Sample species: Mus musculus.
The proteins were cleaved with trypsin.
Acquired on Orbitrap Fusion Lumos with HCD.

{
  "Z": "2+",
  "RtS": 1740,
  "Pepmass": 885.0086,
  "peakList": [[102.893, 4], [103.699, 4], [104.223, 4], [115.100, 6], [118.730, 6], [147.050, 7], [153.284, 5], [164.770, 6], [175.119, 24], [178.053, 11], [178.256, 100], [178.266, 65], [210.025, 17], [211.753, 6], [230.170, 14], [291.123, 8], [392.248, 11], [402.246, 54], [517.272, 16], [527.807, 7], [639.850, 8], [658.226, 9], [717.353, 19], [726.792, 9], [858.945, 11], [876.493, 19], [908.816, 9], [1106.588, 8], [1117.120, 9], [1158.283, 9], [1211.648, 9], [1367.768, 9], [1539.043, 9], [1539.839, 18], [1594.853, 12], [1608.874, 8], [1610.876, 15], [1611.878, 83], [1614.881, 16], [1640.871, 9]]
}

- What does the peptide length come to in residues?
  Peptide length = 10 residues.

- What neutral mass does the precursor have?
  Mass (neutral) 1768.003 Da, computed as (m/z − 1.00728) × 2.

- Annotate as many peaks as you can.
  - y1, 175.119
- y3, 402.246
- y4, 517.272
- y6, 717.353
- y8^2, 639.850
- b1, 392.248
- b7, 1367.768
- parent-17^2, 876.493

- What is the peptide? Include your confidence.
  {"(+304.21)-SVK(+304.21)EAEDNIR": 0.99}

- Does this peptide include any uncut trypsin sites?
  Total missed: 1 (after K3).